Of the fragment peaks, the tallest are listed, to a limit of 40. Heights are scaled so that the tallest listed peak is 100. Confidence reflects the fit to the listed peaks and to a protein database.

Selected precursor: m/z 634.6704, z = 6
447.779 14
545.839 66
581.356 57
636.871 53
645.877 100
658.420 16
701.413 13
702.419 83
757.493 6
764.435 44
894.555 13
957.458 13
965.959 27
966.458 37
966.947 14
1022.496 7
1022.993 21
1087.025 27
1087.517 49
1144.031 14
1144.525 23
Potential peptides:
1) LSMVFQHFNLWSHMTALENIIEAPVHVLGVNKK (0.90)
Elemental formula: C175H272N46O45S2; Calculated monoisotopic mass: 3801.9851 Da; Mass error: -1.7 ppm; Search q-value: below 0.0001; Protein match: Histidine lysine / arginine / ornithine ABC transporter-ATP binding subunit (hisP, Q88EI0); Protein positions: 92-124; Neutral mass: 3801.979 Da; Stretches of unproven order: L1-A16, P24-V25, L28-K33
Ion assignments: y8++ (447.779), y10++ (545.839), y11++ (581.356), y12-H2O++ (636.871), y12++ (645.877), y6 (658.420), y13++ (702.419), y7 (757.493), y8 (894.555), b16-NH3++ (957.458), b16++ (965.959), b16++ M+1 (966.458), b17++ (1022.496), b18++ (1087.025), b9-NH3 (1087.517), b19++ (1144.031), b19++ M+1 (1144.525)

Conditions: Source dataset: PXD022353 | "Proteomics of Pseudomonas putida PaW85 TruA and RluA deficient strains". The biological source of the sample is Pseudomonas putida KT2440. Experimental condition: strain: PaW85 (KT2440 isogenic); material: whole cells; genotype: rluA deletion; medium: M9 glucose + casamino acids; time: mid-log phase. Proteins were subjected to digestion with trypsin. The mass spectrometer used for acquisition was LTQ Orbitrap XL.